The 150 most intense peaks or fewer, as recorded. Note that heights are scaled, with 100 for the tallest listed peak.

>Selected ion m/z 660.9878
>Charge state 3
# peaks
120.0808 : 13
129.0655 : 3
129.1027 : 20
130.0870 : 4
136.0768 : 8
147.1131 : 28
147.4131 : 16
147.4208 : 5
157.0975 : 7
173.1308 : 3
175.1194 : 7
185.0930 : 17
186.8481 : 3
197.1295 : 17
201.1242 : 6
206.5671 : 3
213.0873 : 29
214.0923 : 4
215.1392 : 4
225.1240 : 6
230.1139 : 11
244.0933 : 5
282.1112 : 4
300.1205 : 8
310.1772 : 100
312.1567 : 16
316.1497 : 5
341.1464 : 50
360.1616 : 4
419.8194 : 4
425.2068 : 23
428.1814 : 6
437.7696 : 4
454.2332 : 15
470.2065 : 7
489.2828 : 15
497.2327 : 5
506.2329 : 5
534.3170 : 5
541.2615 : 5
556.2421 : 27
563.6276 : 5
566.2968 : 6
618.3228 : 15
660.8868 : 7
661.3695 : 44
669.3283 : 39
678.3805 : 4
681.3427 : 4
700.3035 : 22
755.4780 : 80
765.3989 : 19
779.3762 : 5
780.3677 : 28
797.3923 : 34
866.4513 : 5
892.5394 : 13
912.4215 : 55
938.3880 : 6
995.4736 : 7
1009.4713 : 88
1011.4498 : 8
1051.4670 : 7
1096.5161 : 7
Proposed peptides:
1) ITGEQQDITETFESGVAR, probability 0.90
PTMs: none | Elemental formula: C83H133N23O33 | Calculated mass: 1979.9436 Da | Intensity explained: 13% | Bonds covered: 8 of 17 | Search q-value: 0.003 | From protein: Gelsolin, cytoplasmic-like (LOC113491636, A0A7E5V899) | Position in protein: 400-417 | Organism: Trichoplusia ni | Observed mass: 1979.942 Da
Peak labels: y1 at 175.1194 | y5 at 489.2828 | y6 at 618.3228 | y7 at 765.3989 | y8 at 866.4513 | y9 at 995.4736 | y10 at 1096.5161 | b2 at 215.1392 | y8-NH3++ at 425.2068 | b2-H2O at 197.1295 | immonium F at 120.0808

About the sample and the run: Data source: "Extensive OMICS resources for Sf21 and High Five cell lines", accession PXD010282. Species listed for the study: Spodoptera frugiperda and Trichoplusia ni. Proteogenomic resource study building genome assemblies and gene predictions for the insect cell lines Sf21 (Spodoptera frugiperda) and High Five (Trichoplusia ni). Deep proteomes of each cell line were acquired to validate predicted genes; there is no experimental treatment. Experimental condition: strain: High Five; material: cells; extract: tryptic peptides, high pH reversed-phase prefractionated; method: MaxQuant Andromeda peak list, HCD FTMS. enzyme=trypsin. Fragments with a clear isotope pattern were recalculated as singly charged ions.